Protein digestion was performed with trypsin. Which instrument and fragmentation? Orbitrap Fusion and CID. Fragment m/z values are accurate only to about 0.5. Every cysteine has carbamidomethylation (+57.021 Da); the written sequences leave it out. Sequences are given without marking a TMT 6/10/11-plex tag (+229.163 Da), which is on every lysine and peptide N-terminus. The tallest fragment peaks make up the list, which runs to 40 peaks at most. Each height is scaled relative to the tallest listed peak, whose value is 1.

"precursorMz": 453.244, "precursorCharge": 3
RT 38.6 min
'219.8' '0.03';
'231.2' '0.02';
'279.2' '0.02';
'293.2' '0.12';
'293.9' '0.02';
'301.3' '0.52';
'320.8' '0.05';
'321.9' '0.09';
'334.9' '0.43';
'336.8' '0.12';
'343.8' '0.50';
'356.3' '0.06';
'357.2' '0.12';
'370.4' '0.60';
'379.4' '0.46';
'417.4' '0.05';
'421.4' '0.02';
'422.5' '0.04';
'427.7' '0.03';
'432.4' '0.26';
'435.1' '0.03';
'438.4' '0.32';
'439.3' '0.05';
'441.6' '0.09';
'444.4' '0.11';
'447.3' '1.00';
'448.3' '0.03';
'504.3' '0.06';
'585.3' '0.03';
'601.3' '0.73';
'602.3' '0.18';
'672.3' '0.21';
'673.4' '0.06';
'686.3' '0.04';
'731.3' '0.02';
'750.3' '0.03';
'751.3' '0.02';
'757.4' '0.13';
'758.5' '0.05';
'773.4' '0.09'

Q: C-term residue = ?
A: R, arginine.

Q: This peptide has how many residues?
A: 10 residues in total.

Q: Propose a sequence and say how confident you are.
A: AHFTAPSNQR (99%)

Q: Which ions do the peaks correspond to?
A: 447.3: p-H2O+++, 601.3: y(5), 370.4: b(5)-H2O++, 301.3: y(5)++, 343.8: b(4)++, 379.4: b(5)++, 438.4: b(2), 672.3: y(6), 602.3: y(5) iso1, 757.4: b(5), 293.2: b(3)++, 336.8: y(6)++, 773.4: y(7), 673.4: y(6) iso1, 504.3: y(4), 439.3: b(2) iso1, 758.5: b(5) iso1, 686.3: b(4), 585.3: b(3), 219.8: b(2)++, 427.7: b(6)++

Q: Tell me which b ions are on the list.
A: b2, b3, b4, b5 and b6.

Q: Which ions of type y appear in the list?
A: y4, y5, y6 and y7.

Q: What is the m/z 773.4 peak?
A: The annotation at m/z 773.4 is y(7), which stands for the last 7 residues (TAPSNQR), charge 1+.